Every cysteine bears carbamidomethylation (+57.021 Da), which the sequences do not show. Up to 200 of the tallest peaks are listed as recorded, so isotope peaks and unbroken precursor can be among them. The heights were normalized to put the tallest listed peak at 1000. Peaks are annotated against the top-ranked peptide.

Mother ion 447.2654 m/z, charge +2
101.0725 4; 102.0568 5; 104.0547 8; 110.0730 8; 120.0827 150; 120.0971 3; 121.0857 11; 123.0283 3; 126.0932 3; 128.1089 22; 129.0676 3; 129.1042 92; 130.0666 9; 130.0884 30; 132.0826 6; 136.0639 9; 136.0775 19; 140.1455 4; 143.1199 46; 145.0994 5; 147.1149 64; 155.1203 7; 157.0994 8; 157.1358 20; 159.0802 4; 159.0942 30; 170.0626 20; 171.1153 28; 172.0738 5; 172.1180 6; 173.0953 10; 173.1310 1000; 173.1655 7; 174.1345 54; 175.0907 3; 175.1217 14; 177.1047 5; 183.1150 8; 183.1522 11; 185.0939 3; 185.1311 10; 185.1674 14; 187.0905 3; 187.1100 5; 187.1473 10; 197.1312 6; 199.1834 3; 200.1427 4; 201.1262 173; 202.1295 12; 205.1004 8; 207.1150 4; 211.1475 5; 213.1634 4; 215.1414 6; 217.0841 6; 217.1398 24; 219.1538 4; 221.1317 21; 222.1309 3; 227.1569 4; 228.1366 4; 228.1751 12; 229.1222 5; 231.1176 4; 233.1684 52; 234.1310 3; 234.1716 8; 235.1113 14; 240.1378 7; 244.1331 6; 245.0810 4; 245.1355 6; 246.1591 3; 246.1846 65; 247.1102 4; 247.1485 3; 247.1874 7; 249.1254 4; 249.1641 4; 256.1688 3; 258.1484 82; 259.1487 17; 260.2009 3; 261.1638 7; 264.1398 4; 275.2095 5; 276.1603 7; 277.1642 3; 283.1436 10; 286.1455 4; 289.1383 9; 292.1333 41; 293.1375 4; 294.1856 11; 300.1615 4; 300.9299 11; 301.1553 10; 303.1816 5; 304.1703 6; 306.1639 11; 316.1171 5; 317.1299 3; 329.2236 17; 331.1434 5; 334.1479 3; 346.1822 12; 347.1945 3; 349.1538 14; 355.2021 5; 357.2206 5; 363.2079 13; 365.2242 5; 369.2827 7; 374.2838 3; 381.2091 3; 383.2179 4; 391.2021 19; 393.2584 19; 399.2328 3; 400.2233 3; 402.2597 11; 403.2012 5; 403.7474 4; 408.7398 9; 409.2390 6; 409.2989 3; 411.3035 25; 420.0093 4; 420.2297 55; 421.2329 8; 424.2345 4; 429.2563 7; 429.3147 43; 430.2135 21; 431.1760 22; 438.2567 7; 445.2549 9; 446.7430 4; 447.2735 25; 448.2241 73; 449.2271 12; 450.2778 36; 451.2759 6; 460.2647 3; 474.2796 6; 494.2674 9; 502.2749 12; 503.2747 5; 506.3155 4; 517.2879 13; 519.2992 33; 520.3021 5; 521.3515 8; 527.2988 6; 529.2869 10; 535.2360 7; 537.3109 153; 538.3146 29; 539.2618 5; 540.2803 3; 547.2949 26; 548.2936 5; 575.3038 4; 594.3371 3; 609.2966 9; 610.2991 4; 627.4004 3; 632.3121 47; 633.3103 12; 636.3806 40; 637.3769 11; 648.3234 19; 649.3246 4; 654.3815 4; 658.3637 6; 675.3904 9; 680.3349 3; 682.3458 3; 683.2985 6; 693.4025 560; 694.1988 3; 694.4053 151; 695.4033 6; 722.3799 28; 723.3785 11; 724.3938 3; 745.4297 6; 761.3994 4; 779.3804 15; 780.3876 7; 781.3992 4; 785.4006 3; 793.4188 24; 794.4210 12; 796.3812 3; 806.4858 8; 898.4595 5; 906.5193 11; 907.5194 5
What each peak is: y1 +K at 147.1149 | y2 +V at 246.1846 | y3 +F at 393.2584 | y4 +G at 450.2778 | y5 +S at 537.3109 | y6 +V at 636.3806 | y7 +G at 693.4025 | y8 +L at 806.4858 | y8++ at 403.7474 | b2 +SL at 201.1262 | b3 +G at 258.1484 | b4 +V at 357.2206 | y1-H2O at 129.1042 | y1-NH3 at 130.0884 | y2-H2O at 228.1751 | y5-H2O at 519.2992 | y7-H2O at 675.3904 | b2-H2O at 183.1150 | b3-H2O at 240.1378 | a2 at 173.1310 | a4 at 329.2236 | parent-H2O++ at 438.2567 | int LG-CO at 143.1199 | int GV at 157.0994 | int LG at 171.1153 | int GF-CO at 177.1047 | int VS at 187.1100 | int GF at 205.1004 | int FV-CO at 219.1538 | int GVS at 244.1331 | int FV at 247.1485 | int SGF at 292.1333 | int GVSG at 301.1553 | int GFV at 304.1703 | int VSGF at 391.2021 | imm F at 120.0827 | imm F iso1 at 121.0857 | int LG iso1 at 172.1180 | a2 iso1 at 174.1345 | b2 iso1 at 202.1295 | y2 iso1 at 247.1874 | b3 iso1 at 259.1487 | int SGF iso1 at 293.1375 | y5-H2O iso1 at 520.3021 | y5 iso1 at 538.3146 | y7 iso1 at 694.4053 | y7 iso2 at 695.4033
Match: SLGVSGFVK
Confidence: 0.99
Molecular formula: C41H68N10O12; Matched intensity: 68%; From protein: Serine/threonine phosphatase stp (prpC, A0A1D2L429); Organism: Brochothrix thermosphacta; Order not fixed by the main ion series: none

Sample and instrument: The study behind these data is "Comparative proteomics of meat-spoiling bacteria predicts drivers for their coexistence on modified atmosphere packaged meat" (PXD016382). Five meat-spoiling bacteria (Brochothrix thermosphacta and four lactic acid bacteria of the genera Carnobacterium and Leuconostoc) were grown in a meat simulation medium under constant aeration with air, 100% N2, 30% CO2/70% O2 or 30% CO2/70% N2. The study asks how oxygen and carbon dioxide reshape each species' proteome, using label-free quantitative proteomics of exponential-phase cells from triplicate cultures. Experimental condition: material: bacterial cells; medium: meat simulation medium; time: exponential growth phase. Protease for the digest: trypsin. Tandem mass spectra were obtained on Q Exactive HF-X by means of HCD fragmentation.